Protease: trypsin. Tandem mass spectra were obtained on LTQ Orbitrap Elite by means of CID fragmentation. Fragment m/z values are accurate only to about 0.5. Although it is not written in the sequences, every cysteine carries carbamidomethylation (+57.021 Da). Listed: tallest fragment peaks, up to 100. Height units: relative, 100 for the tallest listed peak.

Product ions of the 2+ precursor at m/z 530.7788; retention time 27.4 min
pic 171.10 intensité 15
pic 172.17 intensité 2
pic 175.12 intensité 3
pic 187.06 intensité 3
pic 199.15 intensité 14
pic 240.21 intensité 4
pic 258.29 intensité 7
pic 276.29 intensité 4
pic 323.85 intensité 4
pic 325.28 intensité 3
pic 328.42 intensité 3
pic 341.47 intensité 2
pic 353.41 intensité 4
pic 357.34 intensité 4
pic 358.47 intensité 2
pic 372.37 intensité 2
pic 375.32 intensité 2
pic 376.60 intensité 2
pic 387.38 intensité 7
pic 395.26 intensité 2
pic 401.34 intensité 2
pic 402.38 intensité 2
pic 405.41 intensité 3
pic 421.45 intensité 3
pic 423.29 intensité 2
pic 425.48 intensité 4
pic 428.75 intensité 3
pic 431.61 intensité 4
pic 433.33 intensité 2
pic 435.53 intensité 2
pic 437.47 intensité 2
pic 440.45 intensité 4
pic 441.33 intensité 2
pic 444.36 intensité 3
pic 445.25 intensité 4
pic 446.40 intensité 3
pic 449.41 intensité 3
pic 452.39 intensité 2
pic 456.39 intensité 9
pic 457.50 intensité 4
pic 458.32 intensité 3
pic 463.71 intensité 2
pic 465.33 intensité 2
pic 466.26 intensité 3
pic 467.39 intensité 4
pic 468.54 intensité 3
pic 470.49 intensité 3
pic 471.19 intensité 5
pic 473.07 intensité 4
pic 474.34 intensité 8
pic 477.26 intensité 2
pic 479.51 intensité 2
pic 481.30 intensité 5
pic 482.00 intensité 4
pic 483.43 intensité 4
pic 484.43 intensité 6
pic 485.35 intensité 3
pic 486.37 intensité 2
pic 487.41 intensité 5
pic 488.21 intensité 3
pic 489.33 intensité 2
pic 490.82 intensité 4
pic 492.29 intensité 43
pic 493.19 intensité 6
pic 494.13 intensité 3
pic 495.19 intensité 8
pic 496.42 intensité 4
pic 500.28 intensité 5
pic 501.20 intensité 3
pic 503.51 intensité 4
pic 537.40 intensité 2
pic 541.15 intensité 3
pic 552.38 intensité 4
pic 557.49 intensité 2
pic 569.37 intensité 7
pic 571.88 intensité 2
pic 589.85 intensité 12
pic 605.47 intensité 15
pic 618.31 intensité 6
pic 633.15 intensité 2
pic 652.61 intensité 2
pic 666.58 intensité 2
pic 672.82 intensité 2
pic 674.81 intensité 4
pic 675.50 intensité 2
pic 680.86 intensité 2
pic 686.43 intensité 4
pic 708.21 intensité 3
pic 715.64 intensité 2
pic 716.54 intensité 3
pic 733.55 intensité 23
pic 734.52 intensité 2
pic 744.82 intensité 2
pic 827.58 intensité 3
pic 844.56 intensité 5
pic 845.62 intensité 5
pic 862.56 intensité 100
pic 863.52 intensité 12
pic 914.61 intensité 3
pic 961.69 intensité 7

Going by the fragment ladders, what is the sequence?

The precursor at m/z 530.7788 with charge 2+ has a neutral mass of 1059.543 Da.

y series | from C-terminus | start H2O + H+ (19.018):
y2 276.29: +257.27 = maybe A + W, or C(+57.02) + P, or E + K/Q, or R + T; order not shown
y3 405.41: +129.12 = E
y4 492.29: +86.88 = S
y5 605.47: +113.18 = L/I
y6 733.55: +128.08 = K/Q
y7 862.56: +129.01 = E
y8 961.69: +99.13 = V
Gap between the last y ion and the whole peptide (MH+): 98.86 = V

From a start of one proton (1.007), the b ions read from the N-terminal end:
b2 199.15: +198.14 = maybe P + T, or V + V; order not shown
b3 328.42: +129.27 = E
b4 456.39: +127.97 = K/Q
b5 569.37: +112.98 = L/I
b(n) 914.61: +345.24 = an unread stretch
What is left from the last b ion to MH+ less water: 127.93 = K/Q

Between the cleavages of b 914.61 and y 276.29, by the precursor mass: 129.34 = E

Sequence matched: VVEQISEEK (theoretical mass 1059.545 Da). The ladders do not distinguish L from I or K from Q.

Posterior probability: 99%
Peak identities: 171.10: a2; 199.15: b2; 258.29: y2-H2O; 276.29: y2; 328.42: b3; 405.41: y3; 456.39: b4; 457.50: b4 M+1; 474.34: y4-H2O; 492.29: y4; 493.19: y4 M+1; 569.37: b5; 605.47: y5; 733.55: y6; 734.52: y6 M+1; 844.56: y7-H2O; 862.56: y7; 863.52: y7 M+1; 914.61: b8; 961.69: y8